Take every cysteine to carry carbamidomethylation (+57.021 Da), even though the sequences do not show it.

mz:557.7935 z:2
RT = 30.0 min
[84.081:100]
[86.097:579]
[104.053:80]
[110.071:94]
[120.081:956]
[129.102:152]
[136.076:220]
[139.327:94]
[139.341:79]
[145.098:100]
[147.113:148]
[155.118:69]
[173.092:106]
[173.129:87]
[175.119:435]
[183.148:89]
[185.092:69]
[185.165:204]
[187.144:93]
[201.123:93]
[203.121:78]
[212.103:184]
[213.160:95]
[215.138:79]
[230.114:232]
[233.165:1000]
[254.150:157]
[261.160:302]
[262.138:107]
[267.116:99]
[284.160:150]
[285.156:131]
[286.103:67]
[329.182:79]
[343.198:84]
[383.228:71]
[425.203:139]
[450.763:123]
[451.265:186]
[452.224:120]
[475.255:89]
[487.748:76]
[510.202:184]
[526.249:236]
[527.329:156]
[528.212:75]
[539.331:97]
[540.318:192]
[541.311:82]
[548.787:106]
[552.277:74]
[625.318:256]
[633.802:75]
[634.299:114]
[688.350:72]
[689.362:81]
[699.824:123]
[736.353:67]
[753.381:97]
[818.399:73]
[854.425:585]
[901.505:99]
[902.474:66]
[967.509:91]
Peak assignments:
m/z 147.11: y1 +K
m/z 262.14: y2 +D
m/z 425.20: y3 +Y
m/z 526.25: y4 +T
m/z 625.32: y5 +V
m/z 753.38: y6 +Q
m/z 854.43: y7 +T
m/z 967.51: y8 +L
m/z 261.16: b2 +FL
m/z 129.10: y1-18
m/z 736.35: y6-17
m/z 475.26: y8-18^2
m/z 233.17: a2
m/z 548.79: precursor-18^2
m/z 173.13: internal VT-28
m/z 187.14: internal LT-28
m/z 201.12: internal VT
m/z 212.10: internal TQ-18
m/z 215.14: internal LT
m/z 230.11: internal TQ
m/z 329.18: internal TQV
m/z 343.20: internal LTQ
m/z 84.08: K-17 immonium
m/z 86.10: L/I immonium
m/z 120.08: F immonium
m/z 136.08: Y immonium
Putative peptide: FLTQVTYDK [0.99]
PTMs: none | Molecular formula: C52H79N11O16 | Calculated monoisotopic mass: 1113.5706 Da | Share of listed intensity explained: 59% | Bond coverage: 8 of 8 | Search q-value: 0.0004 | Protein match: Proline dehydrogenase (PSYICH_LOCUS14308, A0A9P0D8L2) | Taxon: Psylliodes chrysocephalus | Observed mass: 1113.572 Da | Residues the ladder does not order: none

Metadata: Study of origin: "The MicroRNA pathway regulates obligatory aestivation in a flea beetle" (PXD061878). Organism(s): Psylliodes chrysocephalus. Recorded for this sample: material: whole body, adult females (pool of 4). The enzyme used for digestion was trypsin. Fragment spectra were generated by HCD and measured on Q Exactive.